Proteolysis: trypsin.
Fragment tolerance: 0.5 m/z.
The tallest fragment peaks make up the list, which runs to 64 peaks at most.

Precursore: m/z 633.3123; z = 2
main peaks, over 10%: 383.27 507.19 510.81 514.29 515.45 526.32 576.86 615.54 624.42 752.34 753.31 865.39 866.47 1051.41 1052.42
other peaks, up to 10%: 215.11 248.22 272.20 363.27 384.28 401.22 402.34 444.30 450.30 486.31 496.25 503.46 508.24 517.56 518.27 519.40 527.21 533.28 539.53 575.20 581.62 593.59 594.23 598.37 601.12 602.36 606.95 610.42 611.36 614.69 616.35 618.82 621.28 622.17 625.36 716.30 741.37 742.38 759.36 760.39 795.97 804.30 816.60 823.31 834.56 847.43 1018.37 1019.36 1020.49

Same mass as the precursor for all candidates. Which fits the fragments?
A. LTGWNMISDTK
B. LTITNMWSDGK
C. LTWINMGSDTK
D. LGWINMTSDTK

Answer: C
Series b and y, matched ions: 10 for A, 4 for B, 15 for C and 7 for D.

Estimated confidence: very high
Identified fragments:
624.42 → prec-H2O++
526.32 → y9++
752.34 → y7
1051.41 → y9
865.39 → y8
507.19 → y5
1052.42 → y9 isotope
383.27 → b3-H2O
753.31 → y7 isotope
514.29 → b4
576.86 → y10++
866.47 → y8 isotope
486.31 → a4
401.22 → b3
611.36 → b5-NH3
1018.37 → b9
248.22 → y2
215.11 → b2
759.36 → b6
742.38 → b6-NH3
450.30 → y4
508.24 → y5 isotope
621.28 → y6-NH3
741.37 → b6-H2O
1019.36 → b9 isotope
847.43 → y8-H2O
384.28 → b3-H2O isotope
363.27 → y3
760.39 → b6 isotope
496.25 → b4-H2O